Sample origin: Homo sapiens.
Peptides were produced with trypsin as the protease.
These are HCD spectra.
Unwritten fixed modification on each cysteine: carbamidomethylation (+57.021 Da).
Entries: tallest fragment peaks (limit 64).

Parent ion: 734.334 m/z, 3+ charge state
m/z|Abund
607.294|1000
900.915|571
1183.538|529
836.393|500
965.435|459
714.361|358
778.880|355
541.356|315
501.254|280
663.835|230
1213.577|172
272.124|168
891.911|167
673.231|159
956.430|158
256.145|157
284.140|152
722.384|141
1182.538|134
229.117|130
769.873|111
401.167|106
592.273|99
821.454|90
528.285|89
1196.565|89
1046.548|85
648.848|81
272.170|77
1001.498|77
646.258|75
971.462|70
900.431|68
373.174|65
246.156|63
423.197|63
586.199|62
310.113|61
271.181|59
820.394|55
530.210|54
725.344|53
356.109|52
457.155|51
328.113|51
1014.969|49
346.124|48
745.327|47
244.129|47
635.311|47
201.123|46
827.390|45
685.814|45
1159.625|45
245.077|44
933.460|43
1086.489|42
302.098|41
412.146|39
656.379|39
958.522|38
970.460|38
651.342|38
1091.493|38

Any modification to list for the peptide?
Yes. The peptide carries the following: deamidation on Q14.

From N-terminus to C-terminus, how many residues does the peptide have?
19 residues in total.

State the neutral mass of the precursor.
Neutral mass = 3 × (m/z − 1.00728) = 2199.980 Da.

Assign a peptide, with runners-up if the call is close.
#1 GDVEEDETIPDSEQ[+0.9840]DIRPR (prob. 99%)

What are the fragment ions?
201.123 → internal VE-28
229.117 → internal VE
244.129 → a3
245.077 → internal ED
271.181 → y4(2+)
272.124 → b3
272.170 → y2
328.113 → internal DET-18
346.124 → internal DET
373.174 → a4
401.167 → b4
501.254 → y8(2+)
530.210 → b5
541.356 → y4
607.294 → y10(2+)
656.379 → y5
663.835 → y11(2+)
673.231 → internal PDSEQ[+0.9840]D
714.361 → y12(2+)
769.873 → y13-18(2+)
778.880 → y13(2+)
827.390 → y14-18(2+)
836.393 → y14(2+)
891.911 → y15-18(2+)
900.915 → y15(2+)
956.430 → y16-18(2+)
965.435 → y16(2+)
1001.498 → y8
1014.969 → y17(2+)
1213.577 → y10

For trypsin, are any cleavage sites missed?
It has none.

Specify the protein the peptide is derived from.
Transportin-1 (TNPO1, Q92973), residues 328 to 346.

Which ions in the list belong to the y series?
y2, y4, y5, y8, y10, y11, y12, y13, y14, y15, y16 and y17.